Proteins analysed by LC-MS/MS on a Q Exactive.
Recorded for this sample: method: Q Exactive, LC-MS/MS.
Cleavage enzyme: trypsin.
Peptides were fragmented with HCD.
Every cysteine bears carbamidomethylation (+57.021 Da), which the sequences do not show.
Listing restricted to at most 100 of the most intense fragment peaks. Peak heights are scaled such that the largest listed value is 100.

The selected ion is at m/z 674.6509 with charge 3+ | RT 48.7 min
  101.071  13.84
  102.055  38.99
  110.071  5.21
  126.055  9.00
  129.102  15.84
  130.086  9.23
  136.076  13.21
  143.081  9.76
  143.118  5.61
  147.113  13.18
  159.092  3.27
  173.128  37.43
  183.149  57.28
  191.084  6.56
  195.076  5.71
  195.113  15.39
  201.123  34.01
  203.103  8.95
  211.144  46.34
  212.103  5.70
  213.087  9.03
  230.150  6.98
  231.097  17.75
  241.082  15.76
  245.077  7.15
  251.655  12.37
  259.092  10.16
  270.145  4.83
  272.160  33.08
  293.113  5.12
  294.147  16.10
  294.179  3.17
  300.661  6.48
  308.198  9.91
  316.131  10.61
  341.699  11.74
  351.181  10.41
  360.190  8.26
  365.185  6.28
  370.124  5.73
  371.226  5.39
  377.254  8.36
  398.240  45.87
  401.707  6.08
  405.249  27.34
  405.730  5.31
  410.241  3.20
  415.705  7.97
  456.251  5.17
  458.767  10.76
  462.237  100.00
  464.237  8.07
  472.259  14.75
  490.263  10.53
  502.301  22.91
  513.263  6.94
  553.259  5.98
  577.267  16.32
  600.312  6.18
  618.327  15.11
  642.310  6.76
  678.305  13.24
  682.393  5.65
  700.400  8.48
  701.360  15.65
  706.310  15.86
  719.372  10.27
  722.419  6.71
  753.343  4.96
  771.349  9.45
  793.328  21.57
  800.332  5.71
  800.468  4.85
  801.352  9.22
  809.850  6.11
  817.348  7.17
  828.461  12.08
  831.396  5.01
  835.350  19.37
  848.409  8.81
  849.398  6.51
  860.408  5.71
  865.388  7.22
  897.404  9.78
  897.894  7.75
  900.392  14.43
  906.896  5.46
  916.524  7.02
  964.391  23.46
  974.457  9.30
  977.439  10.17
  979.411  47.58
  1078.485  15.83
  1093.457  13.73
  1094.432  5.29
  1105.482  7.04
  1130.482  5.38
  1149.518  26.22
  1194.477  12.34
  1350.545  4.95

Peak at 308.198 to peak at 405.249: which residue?
Taking the difference yields 97.051, in agreement with proline (P), residue mass 97.053.

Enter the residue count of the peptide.
18 residues.

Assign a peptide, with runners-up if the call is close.
PLPPPPTQTEEEEDPAM(+15.99)K (prob. 0.99)

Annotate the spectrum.
101.071 imm(Q) | 102.055 imm(E) | 129.102 y1-18 | 130.086 y1-17 | 147.113 y1 | 183.149 a2 | 211.144 b2 | 230.150 y2-64 | 294.147 y2 | 308.198 b3 | 316.131 internal-PAM(+15.99) | 365.185 y3 | 377.254 a4 | 398.240 y4-64 | 405.249 b4 | 462.237 y4 | 490.263 internal-PPPPT | 502.301 b5 | 513.263 y5-64 | 577.267 y5 | 618.327 internal-PPPPTQ | 642.310 y6-64 | 682.393 b7-18 | 700.400 b7 | 706.310 y6 | 771.349 y7-64 | 800.468 a8 | 817.348 y7-18 | 828.461 b8 | 835.350 y7 | 897.404 y16-18^2 | 897.894 y16-17^2 | 900.392 y8-64 | 964.391 y8 | 1130.482 y10-64 | 1194.477 y10

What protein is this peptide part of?
Tight junction protein 1 (TJP1, Q07157), residues 1243 to 1260.

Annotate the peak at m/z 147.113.
The annotation at m/z 147.113 is y1, which stands for the last residue (K), charge 1+.

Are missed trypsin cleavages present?
Count: 0.

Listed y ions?
y1, y2, y3, y4, y5, y6, y7, y8 and y10.